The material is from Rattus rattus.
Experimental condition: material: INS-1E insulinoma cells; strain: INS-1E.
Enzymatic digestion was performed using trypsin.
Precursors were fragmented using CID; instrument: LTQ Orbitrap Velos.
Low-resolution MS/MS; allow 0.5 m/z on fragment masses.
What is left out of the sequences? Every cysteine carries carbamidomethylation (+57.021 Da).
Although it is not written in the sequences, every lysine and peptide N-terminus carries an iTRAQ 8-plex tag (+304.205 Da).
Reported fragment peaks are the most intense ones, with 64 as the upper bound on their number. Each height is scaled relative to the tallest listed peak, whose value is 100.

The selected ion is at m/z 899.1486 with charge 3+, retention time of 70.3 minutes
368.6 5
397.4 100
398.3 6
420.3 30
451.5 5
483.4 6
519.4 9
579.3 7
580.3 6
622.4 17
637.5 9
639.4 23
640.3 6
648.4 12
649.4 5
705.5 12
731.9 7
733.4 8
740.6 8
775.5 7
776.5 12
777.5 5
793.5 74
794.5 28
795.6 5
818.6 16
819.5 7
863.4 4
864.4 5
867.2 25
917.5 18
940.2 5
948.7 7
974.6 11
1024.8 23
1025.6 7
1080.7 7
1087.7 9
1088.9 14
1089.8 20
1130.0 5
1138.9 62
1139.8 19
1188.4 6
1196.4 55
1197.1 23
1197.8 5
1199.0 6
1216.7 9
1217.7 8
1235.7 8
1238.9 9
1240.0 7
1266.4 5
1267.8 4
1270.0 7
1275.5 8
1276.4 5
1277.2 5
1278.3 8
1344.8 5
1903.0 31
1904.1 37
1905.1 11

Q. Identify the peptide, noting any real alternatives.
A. DVEGIVGLEQVSSLGDGPPGGRPR, 99%

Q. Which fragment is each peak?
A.
mz,ion
397.4,y8^2+
793.5,y8
1138.9,y23^2+
1904.1,b16 iso1
1903.0,b16
420.3,b1
794.5,y8 iso1
1024.8,y21^2+
639.4,y6
917.5,b6
622.4,y6-NH3
818.6,b5
1088.9,y22^2+
776.5,y8-NH3
648.4,b3
705.5,b4
974.6,b7
1216.7,b9
1087.7,b8
519.4,b2
1235.7,y13-NH3
740.6,y15^2+
1217.7,b9 iso1
819.5,b5 iso1
775.5,y8-H2O
483.4,y10^2+
640.3,y6 iso1
1344.8,b10
777.5,y8-NH3 iso1
451.5,y14^3+
649.4,b3 iso1

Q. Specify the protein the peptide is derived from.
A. Myosin heavy chain 14 (Myh14, F1LNF0, Rattus norvegicus), residues 657 to 680.